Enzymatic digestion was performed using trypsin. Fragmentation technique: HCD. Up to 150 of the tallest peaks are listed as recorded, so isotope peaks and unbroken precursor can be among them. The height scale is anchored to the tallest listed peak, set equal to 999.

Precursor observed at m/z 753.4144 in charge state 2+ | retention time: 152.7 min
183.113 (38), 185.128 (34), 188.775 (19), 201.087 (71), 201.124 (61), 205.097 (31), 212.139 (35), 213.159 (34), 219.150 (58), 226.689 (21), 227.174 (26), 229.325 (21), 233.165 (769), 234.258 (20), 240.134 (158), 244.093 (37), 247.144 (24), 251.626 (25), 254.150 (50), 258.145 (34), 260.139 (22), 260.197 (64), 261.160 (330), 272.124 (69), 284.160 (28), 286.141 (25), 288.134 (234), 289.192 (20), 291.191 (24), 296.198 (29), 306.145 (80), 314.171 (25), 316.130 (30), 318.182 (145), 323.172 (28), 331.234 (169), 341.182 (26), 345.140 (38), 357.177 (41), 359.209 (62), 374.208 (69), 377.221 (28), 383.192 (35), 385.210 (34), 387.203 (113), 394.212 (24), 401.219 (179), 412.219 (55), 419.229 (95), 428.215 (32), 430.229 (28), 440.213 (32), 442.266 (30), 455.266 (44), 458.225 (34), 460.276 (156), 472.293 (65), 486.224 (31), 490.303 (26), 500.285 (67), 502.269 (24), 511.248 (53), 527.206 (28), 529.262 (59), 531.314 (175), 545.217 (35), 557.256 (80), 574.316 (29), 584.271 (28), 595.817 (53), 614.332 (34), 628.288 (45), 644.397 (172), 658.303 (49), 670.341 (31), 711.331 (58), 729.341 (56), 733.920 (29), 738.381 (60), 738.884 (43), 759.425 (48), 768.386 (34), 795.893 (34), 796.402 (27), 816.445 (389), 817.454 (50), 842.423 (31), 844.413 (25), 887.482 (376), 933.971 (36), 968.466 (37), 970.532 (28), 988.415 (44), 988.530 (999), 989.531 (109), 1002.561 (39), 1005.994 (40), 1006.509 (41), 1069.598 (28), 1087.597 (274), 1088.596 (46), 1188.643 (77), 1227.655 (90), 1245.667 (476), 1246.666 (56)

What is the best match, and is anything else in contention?
LFGTVTAGDIAEALK (prob. 99%)

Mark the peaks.
y2 +LK = 260.197, y3 +A = 331.234, y4 +E = 460.276, y5 +A = 531.314, y6 +I = 644.397, y7 +D = 759.425, y8 +G = 816.445, y9 +A = 887.482, y10 +T = 988.530, y11 +V = 1087.597, y12 +T = 1188.643, y13 +G = 1245.667, b2 +LF = 261.160, b3 +G = 318.182, b4 +T = 419.229, y4-18 = 442.266, y11-18 = 1069.598, y13-18 = 1227.655, y13-18(2+) = 614.332, b4-18 = 401.219, b5-18 = 500.285, b9-18 = 844.413, a2 = 233.165, internal TV-18 = 183.113, internal IA = 185.128, internal AE = 201.087, internal TV = 201.124, internal FG = 205.097, internal GTV-18 = 240.134, internal AGD = 244.093, internal GTV = 258.145, internal AEA = 272.124, internal GDI = 286.141, internal FGT-18 = 288.134, internal FGT = 306.145, internal IAE = 314.171, internal TAGD = 345.140, internal AGDI = 357.177, internal IAEA = 385.210, y8 13C = 817.454, y10 13C = 989.531, y11 13C = 1088.596, y13 13C = 1246.666

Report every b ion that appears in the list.
b2, b3 and b4.

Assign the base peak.
The ion y10 accounts for m/z 988.530: the last 10 residues (TAGDIAEALK), charge 1+.